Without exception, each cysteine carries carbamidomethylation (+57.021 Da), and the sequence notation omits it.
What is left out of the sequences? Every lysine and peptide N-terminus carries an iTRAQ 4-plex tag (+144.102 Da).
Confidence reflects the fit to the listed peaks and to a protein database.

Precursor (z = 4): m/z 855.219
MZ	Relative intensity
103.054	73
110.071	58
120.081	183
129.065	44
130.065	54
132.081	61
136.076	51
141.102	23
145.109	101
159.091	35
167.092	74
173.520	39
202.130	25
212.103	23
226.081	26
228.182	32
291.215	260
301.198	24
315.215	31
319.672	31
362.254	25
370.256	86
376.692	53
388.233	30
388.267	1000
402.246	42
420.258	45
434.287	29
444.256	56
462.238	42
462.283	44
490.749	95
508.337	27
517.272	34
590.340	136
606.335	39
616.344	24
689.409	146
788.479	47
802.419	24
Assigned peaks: y1 +K at 291.215 | y2 +P at 388.267 | b1 +G at 202.130 | b2 +L at 315.215 | b3 +F at 462.283 | b4 +Q at 590.340 | b5 +V at 689.409 | b6 +V at 788.479 | y2-H2O at 370.256 | y5-NH3++ at 444.256 | a3 at 434.287 | internal KD at 388.233 | internal EK at 402.246 | internal EKD at 517.272 | internal VEKD at 616.344 | immonium F at 120.081 | immonium W at 159.091 | cleaved tag at 145.109
Peptide: GLFQVVSGGMVLQLQQGDQVWVEKDPK
Match confidence: 90%
Modified residues: only the fixed ones
Formula: C146[13C]9H249N38[15N]3O43S
Share of listed intensity explained: 71%
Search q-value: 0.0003
Protein match: Complement C1q subcomponent subunit A (C1QA, P02745)
Position in protein: 196-222
Species: Homo sapiens
Precursor neutral mass: 3416.847 Da
Residues whose order the peaks leave open: S7-D25

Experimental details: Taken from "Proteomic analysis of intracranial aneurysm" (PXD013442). organism=Homo sapiens. Sample conditions: material: brain vessel tissue; groups in itraq mix: control and three intracranial aneurysm subgroups (pooled). The proteins were cleaved with trypsin. Tandem mass spectra were obtained on LTQ Orbitrap by means of HCD fragmentation.